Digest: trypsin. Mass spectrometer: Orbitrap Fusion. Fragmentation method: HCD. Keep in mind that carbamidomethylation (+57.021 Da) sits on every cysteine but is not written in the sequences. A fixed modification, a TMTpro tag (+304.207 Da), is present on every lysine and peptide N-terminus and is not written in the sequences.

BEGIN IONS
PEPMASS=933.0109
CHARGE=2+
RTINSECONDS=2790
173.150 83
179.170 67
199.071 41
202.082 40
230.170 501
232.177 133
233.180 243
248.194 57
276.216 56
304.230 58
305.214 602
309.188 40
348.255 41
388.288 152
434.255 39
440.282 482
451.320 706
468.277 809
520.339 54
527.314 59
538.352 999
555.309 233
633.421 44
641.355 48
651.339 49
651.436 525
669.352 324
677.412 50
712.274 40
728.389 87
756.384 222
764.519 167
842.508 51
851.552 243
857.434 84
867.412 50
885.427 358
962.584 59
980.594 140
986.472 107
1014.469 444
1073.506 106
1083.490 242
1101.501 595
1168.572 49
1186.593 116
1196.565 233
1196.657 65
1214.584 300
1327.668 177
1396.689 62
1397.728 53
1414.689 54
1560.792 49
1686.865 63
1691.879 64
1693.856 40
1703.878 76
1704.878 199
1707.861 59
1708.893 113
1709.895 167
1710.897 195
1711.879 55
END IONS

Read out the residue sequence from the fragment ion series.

The precursor at m/z 933.0109 with charge 2+ has a neutral mass of 1864.007 Da.

The y series goes from the C-terminus, and its starting value is water plus a proton (19.018):
y1 451.320: +432.302 = K(+304.21)
y2 538.352: +87.032 = S
y3 651.436: +113.084 = L/I
y4 764.519: +113.083 = L/I
y5 851.552: +87.033 = S
y6 980.594: +129.042 = E
Gap between the last y ion and the whole peptide (MH+): 884.42 = a gap (residues unknown)

Take a proton (1.007) as the start and read the b series from the N-terminus:
b1 468.277: +467.270 = Y with the terminal +304.21
b2 555.309: +87.032 = S
b3 669.352: +114.043 = N
b4 756.384: +87.032 = S
b5 885.427: +129.043 = E
b6 1014.469: +129.042 = E
b7 1101.501: +87.032 = S
b8 1214.584: +113.083 = L/I
b9 1327.668: +113.084 = L/I
b10 1414.689: +87.021 = S
From the last b ion to the whole peptide (MH+, less water): 432.31 = K(+304.21)

Match = YSNSEESLLSK, mass (calc.) = 1864.008 Da. The mass differences alone cannot distinguish L from I.

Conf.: 99%
Fragment matches: SN internal = 202.082 | whole tag = 305.214 | a1 = 440.282 | y1 = 451.320 | b1 = 468.277 | y2-H2O = 520.339 | a2 = 527.314 | y2 = 538.352 | b2 = 555.309 | y3-H2O = 633.421 | a3 = 641.355 | b3-H2O = 651.339 | y3 = 651.436 | b3 = 669.352 | a4 = 728.389 | b4 = 756.384 | y4 = 764.519 | y5 = 851.552 | a5 = 857.434 | b5-H2O = 867.412 | b5 = 885.427 | y6-H2O = 962.584 | y6 = 980.594 | a6 = 986.472 | b6 = 1014.469 | a7 = 1073.506 | b7-H2O = 1083.490 | b7 = 1101.501 | a8 = 1186.593 | b8-H2O = 1196.565 | b8 = 1214.584 | b9 = 1327.668 | b10-H2O = 1396.689 | b10 = 1414.689